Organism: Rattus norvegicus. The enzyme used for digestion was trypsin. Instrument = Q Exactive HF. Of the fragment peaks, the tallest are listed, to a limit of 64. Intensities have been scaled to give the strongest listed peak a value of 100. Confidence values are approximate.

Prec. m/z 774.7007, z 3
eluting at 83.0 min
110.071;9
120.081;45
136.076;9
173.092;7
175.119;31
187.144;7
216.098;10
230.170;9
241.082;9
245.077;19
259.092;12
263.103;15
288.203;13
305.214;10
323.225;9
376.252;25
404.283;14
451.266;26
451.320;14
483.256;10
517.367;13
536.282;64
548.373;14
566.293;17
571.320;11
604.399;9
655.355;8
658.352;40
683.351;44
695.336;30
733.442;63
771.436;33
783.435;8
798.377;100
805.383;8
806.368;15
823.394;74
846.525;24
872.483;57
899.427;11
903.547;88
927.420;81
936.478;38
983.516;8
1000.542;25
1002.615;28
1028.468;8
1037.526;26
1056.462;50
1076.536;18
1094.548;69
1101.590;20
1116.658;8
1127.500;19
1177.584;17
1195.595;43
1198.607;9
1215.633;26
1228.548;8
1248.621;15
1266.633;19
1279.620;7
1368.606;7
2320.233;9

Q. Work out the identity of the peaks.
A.
175.119	y1 +R
288.203	y2 +L
451.266	y3 +Y
566.293	y4 +D
695.336	y5 +E
823.394	y6 +Q
936.478	y7 +I
1037.526	y8 +T
1094.548	y9 +G
1195.595	y10 +T
1266.633	y11 +A
376.252	b1 +[+304.2071]-A
536.282	b2 +C[+57.0215]
683.351	b3 +F
798.377	b4 +D
927.420	b5 +E
1056.462	b6 +E
1127.500	b7 +A
1228.548	b8 +T
805.383	y6-H2O
806.368	y6-NH3
1076.536	y9-H2O
1177.584	y10-H2O
1248.621	y11-H2O
1368.606	b10-H2O
655.355	a3
899.427	a5
1028.468	a6
173.092	internal AT
241.082	internal EE-H2O
245.077	internal DE
259.092	internal EE
263.103	internal FD
120.081	imm. F
136.076	imm. Y
305.214	cleaved tag

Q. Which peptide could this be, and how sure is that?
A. [+304.2071]-AC[+57.0215]FDEEATGTIQEDYLR, confident, 99%

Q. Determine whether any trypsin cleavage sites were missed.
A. No site was missed.